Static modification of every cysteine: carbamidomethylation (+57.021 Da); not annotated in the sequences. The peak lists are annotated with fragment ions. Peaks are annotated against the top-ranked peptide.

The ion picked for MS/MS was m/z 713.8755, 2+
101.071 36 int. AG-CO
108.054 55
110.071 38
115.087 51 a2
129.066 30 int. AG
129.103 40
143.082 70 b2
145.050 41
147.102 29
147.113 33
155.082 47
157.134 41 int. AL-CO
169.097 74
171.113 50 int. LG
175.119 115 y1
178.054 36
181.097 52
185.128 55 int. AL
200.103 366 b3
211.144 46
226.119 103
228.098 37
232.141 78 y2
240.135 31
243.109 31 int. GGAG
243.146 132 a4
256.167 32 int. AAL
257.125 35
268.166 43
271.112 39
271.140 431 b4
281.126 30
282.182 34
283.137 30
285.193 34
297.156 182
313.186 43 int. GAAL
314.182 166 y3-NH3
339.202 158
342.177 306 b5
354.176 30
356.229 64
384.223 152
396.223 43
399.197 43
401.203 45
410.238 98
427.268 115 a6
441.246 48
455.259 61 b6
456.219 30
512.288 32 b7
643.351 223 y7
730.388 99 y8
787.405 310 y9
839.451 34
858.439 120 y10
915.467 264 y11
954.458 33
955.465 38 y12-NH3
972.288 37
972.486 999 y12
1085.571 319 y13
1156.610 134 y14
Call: AAGAALGGAGSPTGGVGR
Confidence: almost certain
Not ruled out: n/a
Modifications: none; Molecular formula: C58H99N21O21; Theoretical neutral mass: 1425.7324 Da; Precursor mass error: +2.8 ppm; Matched intensity: 71%; Backbone bonds with an ion: 12 of 17; Source protein: Protein kinase domain-containing protein (CHLRE_03g164250v5, A0A2K3DWM0); Location: 546-563; Measured neutral mass: 1425.736 Da

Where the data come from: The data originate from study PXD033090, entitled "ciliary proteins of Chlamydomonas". Sample organism: Chlamydomonas reinhardtii. Conditions of this sample: strain: 21gr (CC-1690, mt+); genotype: wild type; material: cilia. Digestion: trypsin. The measurements used Q Exactive HF as the mass spectrometer and HCD for fragmentation.